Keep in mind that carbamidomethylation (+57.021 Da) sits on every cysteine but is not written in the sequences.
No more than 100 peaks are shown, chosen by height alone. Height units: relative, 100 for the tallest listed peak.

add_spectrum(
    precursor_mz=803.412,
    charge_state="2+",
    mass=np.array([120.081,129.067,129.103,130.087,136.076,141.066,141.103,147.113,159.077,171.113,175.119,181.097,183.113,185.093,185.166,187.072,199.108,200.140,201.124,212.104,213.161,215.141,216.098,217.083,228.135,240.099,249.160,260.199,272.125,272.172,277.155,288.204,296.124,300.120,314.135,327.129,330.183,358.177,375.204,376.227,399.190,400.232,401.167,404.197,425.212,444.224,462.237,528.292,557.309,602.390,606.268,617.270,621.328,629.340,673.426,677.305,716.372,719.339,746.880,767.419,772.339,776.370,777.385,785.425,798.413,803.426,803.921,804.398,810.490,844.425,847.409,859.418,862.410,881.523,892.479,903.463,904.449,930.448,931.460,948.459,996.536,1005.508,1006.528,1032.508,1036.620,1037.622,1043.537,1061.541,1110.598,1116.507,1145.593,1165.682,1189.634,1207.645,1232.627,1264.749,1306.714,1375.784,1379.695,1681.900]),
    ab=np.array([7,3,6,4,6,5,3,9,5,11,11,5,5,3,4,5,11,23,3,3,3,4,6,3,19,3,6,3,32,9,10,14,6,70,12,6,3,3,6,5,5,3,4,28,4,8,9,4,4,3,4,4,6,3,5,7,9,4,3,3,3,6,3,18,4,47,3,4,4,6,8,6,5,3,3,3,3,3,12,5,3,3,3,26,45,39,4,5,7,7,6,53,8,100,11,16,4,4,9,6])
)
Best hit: [+27.9949]-GDVVPNDAHAAVATLK (confidence 85%)
Mods: formylation on the N-terminus
Explained intensity: 28%
Cleavages seen: 9 of 15
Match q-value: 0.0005
Protein match: Tubulin alpha chain (SMACR_08161, A0A8S8ZBB6)
Location: 230-245
Ions assigned: 147.113 y1 +K | 260.199 y2 +L | 602.390 y6 | 673.426 y7 +A | 810.490 y8 +H | 881.523 y9 +A | 1110.598 y11 +ND | 1207.645 y12 +P | 1306.714 y13 +V | 300.120 b3 +[+27.9949]-GDV | 399.190 b4 +V | 129.103 y1-H2O | 130.087 y1-NH3 | 1189.634 y12-H2O | 272.125 a3 | 327.129 internal PND | 606.268 internal PNDAHA

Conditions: The analysed material came from Sordaria macrospora. Mycelium ground in liquid nitrogen, lysed, SDS-denatured; biotinylated proteins enriched on Strep-Tactin Sepharose, short SDS-PAGE, in-gel trypsin digest, C18 StageTips; nanoLC C18 50 cm, Q Exactive HF, HCD, label-free quantification (MaxQuant). Experimental condition: material: mycelium; medium: Sordaria Westergaard's medium with 50 nM biotin and 40 mg/L arginine; time: 4 days growth; treatment: biotin boost 10 µM, 30 min; extract: biotin affinity purification (Strep-Tactin). The protease here was trypsin. Which instrument? Q Exactive HF. The software merged each recognised isotope cluster into one peak at charge 1.